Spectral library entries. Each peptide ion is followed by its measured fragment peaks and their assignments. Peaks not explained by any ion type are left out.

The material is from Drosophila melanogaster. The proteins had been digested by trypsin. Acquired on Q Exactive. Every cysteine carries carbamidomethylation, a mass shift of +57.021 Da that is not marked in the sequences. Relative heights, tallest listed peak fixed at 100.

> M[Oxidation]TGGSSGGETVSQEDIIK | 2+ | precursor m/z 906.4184
129.102	14	y1-H2O
130.086	6	y1-NH3
147.113	13	y1
185.092	6	b2-CH4SO
221.095	14	a2
249.090	74	b2
260.197	13	y2
363.132	15	b4
373.280	8	y3
488.307	9	y4
519.182	11	b6-H2O
617.346	10	y5
745.409	17	y6
832.440	100	y7
863.320	14	b10-H2O
931.497	42	y8
1032.551	68	y9
1218.621	31	y11
1275.627	63	y12
1362.651	53	y13
1506.717	23	y15
Match probability: 99%

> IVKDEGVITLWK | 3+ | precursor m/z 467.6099
129.102	97	y1-H2O
130.086	31	y1-NH3
147.113	57	y1
159.092	69	Imm-W
185.165	43	a2
187.144	26	internal IT-CO
213.160	16	b2
215.138	17	internal IT
244.129	14	internal KD
300.169	13	internal LW
302.098	14	internal DEG
333.191	86	y2
430.193	13	internal KDEG
446.276	32	y3
547.324	100	y4
660.404	44	y5
741.413	24	b7
1287.714	13	y11
Match probability: 99%

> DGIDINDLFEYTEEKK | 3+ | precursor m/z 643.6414
120.081	39	Imm-F
129.102	26	y1-H2O
136.076	15	Imm-Y
145.060	10	a2
147.113	12	y1
173.055	17	b2
201.123	92	internal ID-CO
228.134	8	internal IN
229.118	35	internal ID
230.077	17	internal ND
258.145	18	a3
275.208	15	y2
286.139	17	b3
343.161	47	internal DIN
401.166	15	b4
404.250	10	y3
458.190	37	internal DIND
533.289	9	y4
634.341	22	y5
708.337	43	y11 2+
764.875	11	y12 2+
797.405	42	y6
908.429	10	y7-H2O
926.439	67	y7
1055.500	6	y8-H2O
1073.512	93	y8
1301.620	13	y10
1397.647	8	y11-H2O
1625.757	9	y13-H2O
1643.778	100	y13
Match probability: 99%